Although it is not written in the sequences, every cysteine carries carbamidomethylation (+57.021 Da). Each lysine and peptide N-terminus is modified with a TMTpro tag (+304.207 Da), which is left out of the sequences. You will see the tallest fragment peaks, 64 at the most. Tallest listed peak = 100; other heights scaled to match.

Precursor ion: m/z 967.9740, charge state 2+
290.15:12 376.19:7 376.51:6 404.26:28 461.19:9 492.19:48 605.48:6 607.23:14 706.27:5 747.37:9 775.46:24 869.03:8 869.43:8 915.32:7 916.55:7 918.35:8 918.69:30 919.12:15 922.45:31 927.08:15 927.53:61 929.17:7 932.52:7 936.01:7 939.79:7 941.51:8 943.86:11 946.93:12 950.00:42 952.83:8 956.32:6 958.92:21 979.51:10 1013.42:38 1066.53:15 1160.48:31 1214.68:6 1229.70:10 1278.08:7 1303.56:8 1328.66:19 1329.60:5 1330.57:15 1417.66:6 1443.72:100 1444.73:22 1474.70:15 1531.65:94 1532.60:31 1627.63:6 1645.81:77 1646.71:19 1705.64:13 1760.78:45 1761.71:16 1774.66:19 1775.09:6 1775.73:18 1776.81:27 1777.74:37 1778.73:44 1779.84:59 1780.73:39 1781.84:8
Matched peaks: b12 at 1443.72, y15 at 1531.65, b14 at 1645.81, y4 at 492.19, b15 at 1760.78, y9 at 1013.42, y15 isotope at 1532.60, b7 at 922.45, y10 at 1160.48, b1 at 404.26, b6 at 775.46, b12 isotope at 1444.73, prec-H2O^2 at 958.92, b11 at 1328.66, b14 isotope at 1646.71, b15 isotope at 1761.71, y14 at 1474.70, b9 at 1066.53, y12 at 1330.57, y5 at 607.23, y2 at 290.15, b10 at 1229.70, b8 at 979.51, a6 at 747.37, b2 at 461.19, y7 at 869.43, a1 at 376.19, b4 at 605.48, y8 at 956.32, b14-H2O at 1627.63, y13 at 1417.66, b11 isotope at 1329.60, y6 at 706.27
Possible sequences: {"VGGSGLFGSYVDSDDR": 0.99}
Molecular formula: C77[13C]7H128N20[15N]2O30; Theoretical neutral mass: 1933.9342 Da; Bonds covered: 13 of 15; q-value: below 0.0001; Taxon: Streptomyces formicae; Measured neutral mass: 1933.933 Da; Residues whose order the peaks leave open: G5-L6, S13-D14

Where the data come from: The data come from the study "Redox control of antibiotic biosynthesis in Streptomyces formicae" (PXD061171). Sample from Streptomyces formicae. Sample details: material: whole-cell biomass; medium: SFM agar; time: 5 days growth. Proteins were subjected to digestion with trypsin. Instrument and fragmentation method: Orbitrap Eclipse, CID. Expect fragment mass errors of up to 0.5 m/z.